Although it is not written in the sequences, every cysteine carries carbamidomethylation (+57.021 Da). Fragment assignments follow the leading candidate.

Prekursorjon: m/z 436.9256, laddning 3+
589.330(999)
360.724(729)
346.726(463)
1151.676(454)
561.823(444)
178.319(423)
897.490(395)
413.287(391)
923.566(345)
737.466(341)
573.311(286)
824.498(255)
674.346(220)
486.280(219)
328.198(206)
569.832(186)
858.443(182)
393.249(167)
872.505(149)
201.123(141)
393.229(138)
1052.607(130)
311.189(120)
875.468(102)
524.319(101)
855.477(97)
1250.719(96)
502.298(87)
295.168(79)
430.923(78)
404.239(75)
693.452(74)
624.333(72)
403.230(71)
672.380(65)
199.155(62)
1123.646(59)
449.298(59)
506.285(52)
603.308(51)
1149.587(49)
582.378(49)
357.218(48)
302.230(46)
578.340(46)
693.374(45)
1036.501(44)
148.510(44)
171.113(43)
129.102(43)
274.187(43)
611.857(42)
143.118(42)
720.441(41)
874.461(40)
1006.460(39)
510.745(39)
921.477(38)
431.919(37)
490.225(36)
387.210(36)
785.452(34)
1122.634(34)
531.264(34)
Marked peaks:
274.187	y2 +VR
403.230	y3 +E
502.298	y4 +V
589.330	y5 +S
295.168	y5++
785.452	y7 +PV
393.229	y7++
569.832	y10++ +KPQ
387.210	z3 +EVR
486.280	z4 +V
573.311	z5 +S
672.380	z6 +V
897.490	z8 +QP
1122.634	z10 +KP
561.823	z10++
171.113	b2 +AV
524.319	b5 +KPQ
311.189	b6++ +P
720.441	b7 +V
360.724	b7++
404.239	b8++ +S
413.287	c4
737.466	c7 +QPV
824.498	c8 +S
923.566	c9 +V
1052.607	c10 +E
1151.676	c11 +V
1123.646	z10+H
143.118	a2
430.923	precursor-H2O+++
Proposed peptide: AVKPQPVSVEVR
Confidence: 99%
Mods: none; Calculated mass: 1307.7561 Da; Mass error: -0.9 ppm; Order not fixed by the main ion series: A1-V2, K3-P4

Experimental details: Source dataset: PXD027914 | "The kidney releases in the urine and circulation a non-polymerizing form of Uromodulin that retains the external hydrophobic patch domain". Conditions of this sample: organism: Homo sapiens; method: Orbitrap Fusion Lumos, trypsin digest, EThcD. The protein sample was treated with trypsin for digestion. These are EThcD spectra.